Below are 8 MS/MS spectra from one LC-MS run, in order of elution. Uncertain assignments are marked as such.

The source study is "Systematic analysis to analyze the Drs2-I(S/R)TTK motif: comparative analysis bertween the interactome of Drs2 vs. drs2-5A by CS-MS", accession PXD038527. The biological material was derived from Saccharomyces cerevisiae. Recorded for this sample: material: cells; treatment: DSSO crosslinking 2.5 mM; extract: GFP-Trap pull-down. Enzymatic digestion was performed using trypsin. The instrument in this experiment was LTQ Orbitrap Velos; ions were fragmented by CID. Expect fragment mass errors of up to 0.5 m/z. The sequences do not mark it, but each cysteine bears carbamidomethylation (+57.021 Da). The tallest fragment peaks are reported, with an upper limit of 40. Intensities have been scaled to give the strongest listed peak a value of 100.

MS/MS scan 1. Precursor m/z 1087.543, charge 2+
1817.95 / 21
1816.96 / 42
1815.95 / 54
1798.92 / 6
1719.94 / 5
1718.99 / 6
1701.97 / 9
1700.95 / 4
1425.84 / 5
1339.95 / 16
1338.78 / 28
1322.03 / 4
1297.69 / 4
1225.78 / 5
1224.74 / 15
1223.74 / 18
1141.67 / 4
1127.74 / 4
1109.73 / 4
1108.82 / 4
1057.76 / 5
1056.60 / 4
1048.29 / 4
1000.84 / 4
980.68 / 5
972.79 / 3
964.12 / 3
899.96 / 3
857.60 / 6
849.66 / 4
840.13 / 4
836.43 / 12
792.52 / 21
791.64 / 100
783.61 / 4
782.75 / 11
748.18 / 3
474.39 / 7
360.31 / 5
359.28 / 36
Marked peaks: 359.28 [y3]; 474.39 [y4]; 1338.78 [y11]; 748.18 [y12++]; 791.64 [y13++]; 836.43 [b7]; 1297.69 [b11]; 1425.84 [b12]; 1700.95 [b14]; 1815.95 [b15]; 1223.74 [y10-H2O]; 782.75 [y13-H2O++]; 840.13 [y14-H2O++]; 1798.92 [b15-NH3]; 1141.67 [a10]; 360.31 [y3 isotope]; 1339.95 [y11 isotope]; 1816.96 [b15 isotope]
Rank 1: YNISDSRPHVQQFQN(deam)AIR
ID confidence: probable

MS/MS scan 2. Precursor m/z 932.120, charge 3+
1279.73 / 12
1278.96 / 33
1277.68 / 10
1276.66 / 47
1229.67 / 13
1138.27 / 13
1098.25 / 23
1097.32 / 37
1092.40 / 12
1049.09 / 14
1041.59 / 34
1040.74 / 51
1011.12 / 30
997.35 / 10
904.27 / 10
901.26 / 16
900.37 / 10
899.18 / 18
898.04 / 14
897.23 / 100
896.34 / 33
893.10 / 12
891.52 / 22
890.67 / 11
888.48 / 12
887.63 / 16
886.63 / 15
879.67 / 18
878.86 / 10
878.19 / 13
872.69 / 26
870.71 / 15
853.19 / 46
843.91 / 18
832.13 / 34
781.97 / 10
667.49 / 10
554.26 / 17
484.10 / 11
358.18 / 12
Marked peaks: 853.19 [y15++]; 997.35 [y18++]; 1040.74 [y19++]; 1097.32 [y20++]; 1276.66 [y24++]; 843.91 [y15-H2O++]; 1138.27 [y21-H2O++]; 358.18 [a4]; 896.34 [y16++ or b18++]
Rank 1: QISGDVISSDSNVTSEN(deam)GNINNMIKR isolated at M+1
ID confidence: possible
Other possibilities: QISGDVISSDSN(deam)VTSENGNINNMIKR isolated at M+1, unlikely; QISGDVISSDSNVTSENGN(deam)INNMIKR isolated at M+1, unlikely

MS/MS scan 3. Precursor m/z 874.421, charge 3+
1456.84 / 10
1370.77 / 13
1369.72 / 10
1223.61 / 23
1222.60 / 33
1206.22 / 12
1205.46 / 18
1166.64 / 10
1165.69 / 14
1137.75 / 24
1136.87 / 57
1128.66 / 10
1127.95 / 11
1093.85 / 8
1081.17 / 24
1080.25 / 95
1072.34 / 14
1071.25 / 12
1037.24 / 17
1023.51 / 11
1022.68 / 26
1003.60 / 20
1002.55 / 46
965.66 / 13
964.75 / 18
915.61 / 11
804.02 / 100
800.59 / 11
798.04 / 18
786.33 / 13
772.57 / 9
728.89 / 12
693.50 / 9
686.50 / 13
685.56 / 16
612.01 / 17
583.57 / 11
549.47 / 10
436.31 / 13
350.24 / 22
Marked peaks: 436.31 [y4]; 549.47 [y5]; 686.50 [y6]; 800.59 [y7]; 915.61 [y8]; 1002.55 [y9]; 1222.60 [y11]; 612.01 [y11++]; 1369.72 [y12]; 685.56 [y12++]; 772.57 [y14++]; 1022.68 [y19++]; 1080.25 [y20++]; 1136.87 [y21++]; 1205.46 [y22++]; 804.02 [y22+++]; 350.24 [b3]; 693.50 [b6]; 1037.24 [b19++]; 1093.85 [b20++]; 1071.25 [y20-H2O++]; 583.57 [b11++ or y10++]; 728.89 [y13++ or b14++]; 1165.69 [b11 or y10]; 1456.84 [b14 or y13]; 1003.60 [y9 isotope]; 1223.61 [y11 isotope]
Rank 1: VIHIN(deam)DSLANSSFGYSDNHISTTK
ID confidence: possible
Other possibilities: VIHINDSLAN(deam)SSFGYSDNHISTTK, unlikely

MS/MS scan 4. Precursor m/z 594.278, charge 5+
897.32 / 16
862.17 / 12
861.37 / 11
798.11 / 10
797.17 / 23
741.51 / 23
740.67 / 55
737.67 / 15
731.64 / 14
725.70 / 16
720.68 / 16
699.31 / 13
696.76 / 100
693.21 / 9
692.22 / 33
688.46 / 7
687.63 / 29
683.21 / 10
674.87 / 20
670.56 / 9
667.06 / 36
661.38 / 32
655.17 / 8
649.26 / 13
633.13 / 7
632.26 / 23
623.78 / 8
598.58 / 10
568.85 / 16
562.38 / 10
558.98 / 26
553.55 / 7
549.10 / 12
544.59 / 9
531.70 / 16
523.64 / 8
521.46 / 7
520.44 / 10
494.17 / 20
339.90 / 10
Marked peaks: 339.90 [y5++]; 523.64 [y8++]; 558.98 [y9++]; 667.06 [y11++]; 740.67 [y12++]; 797.17 [y13++]; 861.37 [y14++]; 897.32 [y15++]; 598.58 [y15+++]; 632.26 [y16+++]; 699.31 [y18+++]; 862.17 [b16++]; 623.78 [b12++ or y10++]; 661.38 [y17+++ or y5-NH3]
Rank 1: AN(deam)SDKELNNSTAEIFSEAHDDFVEKR
ID confidence: unlikely
Other possibilities: ANSDKELNN(deam)STAEIFSEAHDDFVEKR, unlikely; ANSDKELN(deam)NSTAEIFSEAHDDFVEKR, unlikely

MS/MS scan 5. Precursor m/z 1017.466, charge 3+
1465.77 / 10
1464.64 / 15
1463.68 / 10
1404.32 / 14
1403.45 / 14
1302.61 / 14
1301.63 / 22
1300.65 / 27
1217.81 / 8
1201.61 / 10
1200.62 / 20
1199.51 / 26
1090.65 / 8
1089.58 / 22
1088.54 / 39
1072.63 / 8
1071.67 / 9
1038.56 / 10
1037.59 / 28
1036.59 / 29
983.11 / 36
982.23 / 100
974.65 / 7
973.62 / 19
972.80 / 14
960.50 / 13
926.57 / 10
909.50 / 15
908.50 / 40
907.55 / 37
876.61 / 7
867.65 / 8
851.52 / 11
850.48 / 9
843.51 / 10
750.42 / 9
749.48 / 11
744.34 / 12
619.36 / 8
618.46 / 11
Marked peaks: 618.46 [y5]; 749.48 [y6]; 850.48 [y7]; 907.55 [y8]; 1036.59 [y9]; 1199.51 [y10]; 1300.65 [y11]; 1463.68 [y12]; 744.34 [b7]; 960.50 [b9]; 1088.54 [b10]; 1089.58 [b10 isotope]; 1200.62 [y10 isotope]; 1301.63 [y11 isotope]
Rank 1: NMN(deam)GKVVSEQPNSSLYTYEGTMTLNDR isolated at M+1
ID confidence: likely
Other possibilities: N(deam)MNGKVVSEQPNSSLYTYEGTMTLNDR isolated at M+1, unlikely

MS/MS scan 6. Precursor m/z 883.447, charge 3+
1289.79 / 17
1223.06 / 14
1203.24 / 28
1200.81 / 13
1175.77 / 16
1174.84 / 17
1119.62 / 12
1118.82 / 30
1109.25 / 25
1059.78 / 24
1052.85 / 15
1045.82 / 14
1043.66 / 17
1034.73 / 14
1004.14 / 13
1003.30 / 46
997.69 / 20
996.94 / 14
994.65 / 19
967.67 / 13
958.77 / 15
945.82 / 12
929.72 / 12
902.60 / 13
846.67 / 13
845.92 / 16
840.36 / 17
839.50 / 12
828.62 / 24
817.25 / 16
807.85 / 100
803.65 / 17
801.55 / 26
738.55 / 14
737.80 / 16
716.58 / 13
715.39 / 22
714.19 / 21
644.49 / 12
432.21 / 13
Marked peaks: 432.21 [y4]; 644.49 [y6]; 715.39 [y7]; 828.62 [y8]; 929.72 [y9]; 1043.66 [y10]; 1174.84 [y11]; 1289.79 [y12]; 714.19 [y13++]; 1118.82 [y20++]; 1034.73 [b9]; 737.80 [b13++]; 803.65 [b14++]; 967.67 [b17++]; 1003.30 [b18++]; 1059.78 [b19++]; 1109.25 [b20++]; 1223.06 [b22++]; 958.77 [b17-H2O++]; 807.85 [y15++ or y22+++]; 716.58 [y7 isotope]
Rank 1: INALN(deam)EHQLSTHDMNTLALVIDGK
ID confidence: possible
Other possibilities: IN(deam)ALNEHQLSTHDMNTLALVIDGK, unlikely; INALNEHQ(deam)LSTHDMNTLALVIDGK, unlikely

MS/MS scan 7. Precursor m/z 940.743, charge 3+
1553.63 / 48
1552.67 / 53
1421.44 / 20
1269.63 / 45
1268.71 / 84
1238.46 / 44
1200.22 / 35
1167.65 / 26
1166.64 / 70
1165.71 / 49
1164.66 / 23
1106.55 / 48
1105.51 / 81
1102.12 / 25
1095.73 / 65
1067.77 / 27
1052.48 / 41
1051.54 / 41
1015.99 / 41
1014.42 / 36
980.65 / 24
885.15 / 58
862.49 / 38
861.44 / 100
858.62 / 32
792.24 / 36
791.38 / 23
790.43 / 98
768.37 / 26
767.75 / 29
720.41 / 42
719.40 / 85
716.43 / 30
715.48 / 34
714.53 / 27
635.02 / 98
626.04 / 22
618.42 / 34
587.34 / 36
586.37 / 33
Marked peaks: 618.42 [y5]; 719.40 [y6]; 790.43 [y7]; 861.44 [y8]; 1105.51 [y10]; 1268.71 [y11]; 635.02 [y11++]; 792.24 [y14++]; 885.15 [y15++]; 1014.42 [y17++]; 1095.73 [y18++]; 1238.46 [b10]; 1552.67 [b13]; 858.62 [b14++]; 980.65 [b16++]; 1015.99 [b17++]; 1051.54 [b18++]; 1102.12 [b19++]; 767.75 [b13-H2O++]; 1200.22 [b21-H2O++]; 791.38 [y7 isotope]; 862.49 [y8 isotope]; 1106.55 [y10 isotope]; 1269.63 [y11 isotope]; 1553.63 [b13 isotope]
Rank 1: DISEGEYEEWNSIYN(deam)EAATTLDNR
ID confidence: probable

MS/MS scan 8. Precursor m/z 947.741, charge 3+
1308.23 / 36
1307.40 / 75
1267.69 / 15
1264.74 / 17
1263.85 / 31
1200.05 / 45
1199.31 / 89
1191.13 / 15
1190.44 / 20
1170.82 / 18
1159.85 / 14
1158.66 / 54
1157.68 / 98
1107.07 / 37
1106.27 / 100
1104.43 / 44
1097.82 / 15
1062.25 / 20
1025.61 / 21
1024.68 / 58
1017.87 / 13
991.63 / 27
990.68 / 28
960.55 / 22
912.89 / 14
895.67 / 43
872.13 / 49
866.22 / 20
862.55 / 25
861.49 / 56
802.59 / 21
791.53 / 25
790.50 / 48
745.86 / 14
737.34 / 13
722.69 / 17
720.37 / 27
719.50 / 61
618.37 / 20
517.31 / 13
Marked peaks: no assignments
Rank 1: no peptide assigned